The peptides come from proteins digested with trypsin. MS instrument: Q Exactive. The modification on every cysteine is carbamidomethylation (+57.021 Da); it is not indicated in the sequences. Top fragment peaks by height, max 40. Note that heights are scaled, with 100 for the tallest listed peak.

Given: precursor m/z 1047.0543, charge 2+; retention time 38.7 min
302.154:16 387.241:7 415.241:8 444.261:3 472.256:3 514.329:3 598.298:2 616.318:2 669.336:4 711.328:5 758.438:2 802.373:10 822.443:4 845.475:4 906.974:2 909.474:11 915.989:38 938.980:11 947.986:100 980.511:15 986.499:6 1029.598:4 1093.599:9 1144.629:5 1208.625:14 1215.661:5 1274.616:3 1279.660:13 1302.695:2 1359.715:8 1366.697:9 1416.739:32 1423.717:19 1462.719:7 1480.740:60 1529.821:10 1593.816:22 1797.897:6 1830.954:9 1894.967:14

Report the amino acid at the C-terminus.
Lysine, symbol K.

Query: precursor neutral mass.
Neutral mass = 2 × (m/z − 1.00728) = 2092.094 Da.

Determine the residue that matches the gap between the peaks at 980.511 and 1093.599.
A difference of 113.088 is observed; it matches leucine or isoleucine (L/I), residue mass 113.084.

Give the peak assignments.
822.443 y7
909.474 y8 +S
980.511 y9 +A
1093.599 y10 +L
1208.625 y11 +D
1279.660 y12 +A
1366.697 y13 +S
1423.717 y14 +G
1480.740 y15 +G
1593.816 y16 +L
1797.897 y18 +GF
1894.967 y19 +P
947.986 y19^2+
845.475 y8-CH4SO
1029.598 y10-CH4SO
1144.629 y11-CH4SO
1215.661 y12-CH4SO
1302.695 y13-CH4SO
1359.715 y14-CH4SO
1416.739 y15-CH4SO
1462.719 y15-H2O
1529.821 y16-CH4SO
915.989 y19-CH4SO^2+
938.980 y19-H2O^2+
302.154 PGF internal
472.256 PGFLG internal

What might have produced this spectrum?
VVPGFLGGSADLASSNM[Oxidation]TLLK (prob. 99%)

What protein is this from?
Transketolase-1, chloroplastic (TKL-1, Q8RWV0), residues 447 to 467; the same sequence is also encoded elsewhere (other genes: 1).

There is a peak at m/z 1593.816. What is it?
Assignment for m/z 1593.816: y16, i.e. the last 16 residues (LGGSADLASSNMTLLK), charge 1+.

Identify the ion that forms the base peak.
The ion observed at m/z 947.986 is y19^2+. It represents the last 19 residues (PGFLGGSADLASSNMTLLK), charge 2+.